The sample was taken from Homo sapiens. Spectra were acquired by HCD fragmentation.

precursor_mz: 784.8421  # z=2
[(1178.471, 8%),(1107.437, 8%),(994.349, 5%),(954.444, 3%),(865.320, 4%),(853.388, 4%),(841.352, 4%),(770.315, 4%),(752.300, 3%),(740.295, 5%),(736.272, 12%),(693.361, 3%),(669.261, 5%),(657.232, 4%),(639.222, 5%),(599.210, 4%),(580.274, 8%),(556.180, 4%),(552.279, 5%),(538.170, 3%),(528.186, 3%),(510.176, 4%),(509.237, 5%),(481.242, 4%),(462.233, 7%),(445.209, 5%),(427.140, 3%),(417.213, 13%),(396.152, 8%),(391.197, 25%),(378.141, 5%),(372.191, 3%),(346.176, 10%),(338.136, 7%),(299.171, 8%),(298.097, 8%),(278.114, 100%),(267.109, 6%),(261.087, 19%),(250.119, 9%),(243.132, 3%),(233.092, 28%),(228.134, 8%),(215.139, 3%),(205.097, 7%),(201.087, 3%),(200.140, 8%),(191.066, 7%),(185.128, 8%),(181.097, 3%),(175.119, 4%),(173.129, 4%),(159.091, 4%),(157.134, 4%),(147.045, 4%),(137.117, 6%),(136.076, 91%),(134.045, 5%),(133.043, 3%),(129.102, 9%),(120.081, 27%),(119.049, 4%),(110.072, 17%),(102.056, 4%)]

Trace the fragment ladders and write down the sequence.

Precursor m/z 784.8421, charge 2+, neutral mass 1567.670 Da.

y ladder, read from the C-terminal end, beginning with water plus a proton (19.018):
y1 134.045: +115.027 = D
y2 191.066: +57.021 = G
y3 338.136: +147.070 = F
y5 599.210: +261.074 = a mass that would fit C(+57.02) + T, or M(+15.99) + N
y6 736.272: +137.062 = H
y7 865.320: +129.048 = E
y8 994.349: +129.029 = E
y9 1107.437: +113.088 = L/I
y10 1178.471: +71.034 = A
Mass difference, last y ion to MH+: 390.21 = an unassigned stretch

Series: b; read from: N-terminus; start: a proton (1.007):
b2 278.114: +277.107 = a mass that would fit N + Y
b3 391.197: +113.083 = L/I
b4 462.233: +71.036 = A

Putting the steps together: [277.107 Da]LALEEH[261.074 Da]FGD. This is not a full sequence. Read L as L or I.

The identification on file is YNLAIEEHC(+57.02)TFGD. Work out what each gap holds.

YN weighs 277.106, for the gap of 277.107.
C(+57.02)T weighs 261.078, for the gap of 261.074.
Peptide mass: 1567.661 Da (calculated).

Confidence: 99%
Ions assigned: imm. E at 102.056; imm. H at 110.072; imm. F at 120.081; imm. C(cam) at 133.043; y1 at 134.045; imm. Y at 136.076; internal-LA-28 at 157.134; internal-LA at 185.128; y2 at 191.066; internal-NL-28 at 200.140; internal-FG at 205.097; internal-IE-28 at 215.139; internal-NL at 228.134; internal-IE at 243.132; a2 at 250.119; b2-17 at 261.087; internal-EH at 267.109; b2 at 278.114; internal-HC(+57.02) at 298.097; internal-NLA at 299.171; y3 at 338.136; internal-EEH-18 at 378.141; b3 at 391.197; internal-EEH at 396.152; internal-EHC(+57.02) at 427.140; b4-17 at 445.209; b4 at 462.233; internal-IEEH at 509.237; internal-EHC(+57.02)T at 528.186; internal-EEHC(+57.02) at 556.180; y5 at 599.210; y6 at 736.272; y7 at 865.320; y8 at 994.349; y9 at 1107.437; y10 at 1178.471